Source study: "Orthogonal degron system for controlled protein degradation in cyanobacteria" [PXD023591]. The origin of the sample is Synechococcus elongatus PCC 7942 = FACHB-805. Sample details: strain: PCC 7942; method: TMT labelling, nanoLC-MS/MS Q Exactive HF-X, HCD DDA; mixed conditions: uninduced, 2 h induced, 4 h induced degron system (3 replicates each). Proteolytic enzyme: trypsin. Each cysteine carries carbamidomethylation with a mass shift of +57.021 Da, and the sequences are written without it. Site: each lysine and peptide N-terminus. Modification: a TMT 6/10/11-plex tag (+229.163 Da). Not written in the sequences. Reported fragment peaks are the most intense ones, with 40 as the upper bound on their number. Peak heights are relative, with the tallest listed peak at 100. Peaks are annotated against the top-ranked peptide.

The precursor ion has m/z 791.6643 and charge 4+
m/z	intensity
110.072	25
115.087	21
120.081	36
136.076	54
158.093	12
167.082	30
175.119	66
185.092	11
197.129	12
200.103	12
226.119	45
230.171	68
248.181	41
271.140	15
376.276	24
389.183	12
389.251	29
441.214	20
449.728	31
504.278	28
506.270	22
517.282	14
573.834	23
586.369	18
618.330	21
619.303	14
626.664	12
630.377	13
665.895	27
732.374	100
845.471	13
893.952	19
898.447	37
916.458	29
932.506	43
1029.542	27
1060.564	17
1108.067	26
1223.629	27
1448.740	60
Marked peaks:
175.119,y1 +R
389.251,y3 +TL
504.278,y4 +D
619.303,y5 +D
845.471,y7 +II
932.506,y8 +S
1060.564,y9 +Q
1223.629,y10 +Y
1448.740,y12 +PQ
517.282,b3 +DAT
618.330,b4 +T
732.374,b5 +N
916.458,b7 +PS
1029.542,b8 +L
158.093,y1-NH3
898.447,b7-H2O
167.082,int(PS-H2O)
185.092,int(PS)
200.103,int(AQ)
226.119,int(PQ)
271.140,int(AAQ)
389.183,int(PQY)
136.076,immonium Y
230.171,intact tag
Possible sequences: {"DATTNPSLITAAAQMPQYQSIIDDTLR": "near certain, 99%"}
PTMs: only the fixed ones | Formula: C133[13C]4H224N35[15N]O47S | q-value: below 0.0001 | Stretches of unproven order: D1-T3, P6-S7, I9-M15, P16-Q17, T25-L26